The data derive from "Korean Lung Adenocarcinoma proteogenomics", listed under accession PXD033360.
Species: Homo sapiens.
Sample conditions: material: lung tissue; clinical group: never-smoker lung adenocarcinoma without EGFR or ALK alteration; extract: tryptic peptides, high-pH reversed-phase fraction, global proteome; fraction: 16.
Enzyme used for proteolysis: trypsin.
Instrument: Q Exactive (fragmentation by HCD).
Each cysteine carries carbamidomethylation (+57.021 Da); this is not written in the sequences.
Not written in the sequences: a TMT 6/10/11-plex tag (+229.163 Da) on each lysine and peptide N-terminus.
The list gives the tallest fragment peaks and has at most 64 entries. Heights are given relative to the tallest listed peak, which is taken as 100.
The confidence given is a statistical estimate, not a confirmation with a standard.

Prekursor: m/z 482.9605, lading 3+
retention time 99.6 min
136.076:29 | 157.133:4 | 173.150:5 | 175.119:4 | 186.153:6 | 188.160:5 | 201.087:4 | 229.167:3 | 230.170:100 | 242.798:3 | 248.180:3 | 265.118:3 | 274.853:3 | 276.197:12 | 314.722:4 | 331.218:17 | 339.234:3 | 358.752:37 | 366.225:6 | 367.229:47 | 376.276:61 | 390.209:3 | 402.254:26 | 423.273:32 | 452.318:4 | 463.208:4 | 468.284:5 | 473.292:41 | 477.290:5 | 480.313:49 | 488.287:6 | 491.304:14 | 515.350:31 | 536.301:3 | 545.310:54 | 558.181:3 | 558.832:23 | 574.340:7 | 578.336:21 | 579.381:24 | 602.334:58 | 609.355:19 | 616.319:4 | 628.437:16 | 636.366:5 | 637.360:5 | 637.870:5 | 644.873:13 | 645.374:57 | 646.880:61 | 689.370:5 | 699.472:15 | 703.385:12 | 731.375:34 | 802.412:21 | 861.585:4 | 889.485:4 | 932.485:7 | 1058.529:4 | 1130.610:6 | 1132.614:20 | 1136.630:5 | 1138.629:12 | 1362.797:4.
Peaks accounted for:
230.170 → whole tag
314.722 → y3-NH3²⁺
331.218 → b1
358.752 → y4²⁺
376.276 → y1
402.254 → b2
423.273 → y5²⁺
473.292 → b3
515.350 → y2-NH3
536.301 → b8²⁺
558.832 → y8²⁺
574.340 → a4
602.334 → b4
628.437 → y3-NH3
699.472 → y4-NH3
703.385 → a5
731.375 → b5
802.412 → b6
Likeliest peptide: TAAEEALRK [99%]
Mods: only the fixed ones | Monoisotopic mass: 1445.8608 Da | Cleavages seen: 7 of 8 | Protein's organism: Homo sapiens